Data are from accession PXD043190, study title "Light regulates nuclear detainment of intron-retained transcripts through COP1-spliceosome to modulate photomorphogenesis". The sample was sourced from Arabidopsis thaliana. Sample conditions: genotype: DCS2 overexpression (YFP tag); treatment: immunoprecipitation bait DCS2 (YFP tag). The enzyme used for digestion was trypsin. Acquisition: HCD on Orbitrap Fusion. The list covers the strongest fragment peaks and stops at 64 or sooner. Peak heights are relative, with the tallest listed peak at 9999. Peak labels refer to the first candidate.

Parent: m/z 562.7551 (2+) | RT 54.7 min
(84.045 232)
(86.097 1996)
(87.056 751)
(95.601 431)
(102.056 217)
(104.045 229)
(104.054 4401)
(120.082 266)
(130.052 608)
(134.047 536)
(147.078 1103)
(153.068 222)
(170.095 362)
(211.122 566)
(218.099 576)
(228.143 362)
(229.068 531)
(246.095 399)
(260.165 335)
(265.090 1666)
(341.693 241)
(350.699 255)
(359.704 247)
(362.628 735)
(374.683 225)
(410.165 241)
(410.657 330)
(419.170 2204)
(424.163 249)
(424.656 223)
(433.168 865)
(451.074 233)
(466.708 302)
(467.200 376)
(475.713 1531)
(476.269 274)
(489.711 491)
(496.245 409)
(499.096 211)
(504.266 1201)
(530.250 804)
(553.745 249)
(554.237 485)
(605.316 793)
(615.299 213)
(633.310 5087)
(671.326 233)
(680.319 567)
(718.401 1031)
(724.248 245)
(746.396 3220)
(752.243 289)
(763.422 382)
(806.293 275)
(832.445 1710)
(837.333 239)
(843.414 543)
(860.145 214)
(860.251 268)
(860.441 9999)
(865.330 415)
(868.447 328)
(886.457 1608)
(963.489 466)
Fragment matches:
- y1, 134.047
- y2, 265.090
- b4, 504.266
- b5, 633.310
- b6, 746.396
- b7, 860.441
- b8 2+, 496.245
- b2-NH3, 211.122
- b5-H2O, 615.299
- b7-NH3, 843.414
- a4, 476.269
- a5, 605.316
- a6, 718.401
- a7, 832.445
- internal NM-CO, 218.099
- internal NM, 246.095
- imm. E-H2O, 84.045
- imm. L/I, 86.097
- imm. N, 87.056
- imm. E, 102.056
- imm. M, 104.054
- imm. F, 120.082
Best match: ARFEELNMD
Confidence: confident, 99%
Formula: C47H73N13O17S | Calculated mass: 1123.4968 Da | Backbone bonds with an ion: 5 of 8 | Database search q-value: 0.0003 | Neutral mass: 1123.496 Da | Peptide ends: one end was not made by the enzyme | Order taken from the database: A1-E4